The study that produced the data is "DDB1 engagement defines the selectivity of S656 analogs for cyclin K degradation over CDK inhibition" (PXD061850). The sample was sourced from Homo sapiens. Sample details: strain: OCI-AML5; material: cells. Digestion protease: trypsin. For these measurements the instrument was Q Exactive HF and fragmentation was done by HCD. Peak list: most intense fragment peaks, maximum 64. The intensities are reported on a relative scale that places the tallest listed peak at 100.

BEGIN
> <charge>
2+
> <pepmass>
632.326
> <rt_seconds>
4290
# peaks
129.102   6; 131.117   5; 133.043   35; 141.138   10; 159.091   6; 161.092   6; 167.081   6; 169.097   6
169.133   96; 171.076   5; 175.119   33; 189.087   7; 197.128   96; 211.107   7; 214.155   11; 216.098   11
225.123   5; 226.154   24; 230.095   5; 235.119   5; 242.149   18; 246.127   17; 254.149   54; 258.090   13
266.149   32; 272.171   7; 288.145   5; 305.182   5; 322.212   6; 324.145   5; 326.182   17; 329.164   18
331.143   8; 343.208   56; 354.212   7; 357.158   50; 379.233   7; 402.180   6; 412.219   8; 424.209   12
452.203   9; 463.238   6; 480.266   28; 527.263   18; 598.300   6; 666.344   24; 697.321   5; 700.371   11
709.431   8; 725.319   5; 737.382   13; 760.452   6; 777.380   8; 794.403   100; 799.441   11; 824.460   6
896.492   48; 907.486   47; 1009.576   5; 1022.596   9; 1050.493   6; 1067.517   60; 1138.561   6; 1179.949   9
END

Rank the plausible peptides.
[Delta:H(2)C(2)]-VAC[Carbamidomethyl]IGAWHPAR, fairly high

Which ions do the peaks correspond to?
133.043 (imm. C(cam)), 159.091 (imm. W), 169.097 (internal-PA), 169.133 (a2), 175.119 (y1), 197.128 (b2), 235.119 (internal-HP), 242.149 (internal-IGA), 324.145 (internal-WH), 326.182 (y3-NH3), 329.164 (a3), 331.143 (internal-C[Carbamidomethyl]IG), 343.208 (y3), 357.158 (b3), 402.180 (internal-AC[Carbamidomethyl]IG), 452.203 (internal-GAWH), 463.238 (y4-NH3), 480.266 (y4), 527.263 (b5), 598.300 (b6), 666.344 (y5), 737.382 (y6), 777.380 (y7-NH3), 794.403 (y7), 907.486 (y8), 1050.493 (y9-NH3), 1067.517 (y9), 1138.561 (y10)

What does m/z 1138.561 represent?
m/z 1138.561 is identified as y10, representing the last 10 residues (ACIGAWHPAR), charge 1+.

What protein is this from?
Large ribosomal subunit protein uL3 (RPL3, P39023), residues 251 to 261; the same sequence is also encoded elsewhere (other genes: 1).

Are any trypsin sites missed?
There are none.

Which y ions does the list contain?
y1, y3, y4, y5, y6, y7, y8, y9 and y10.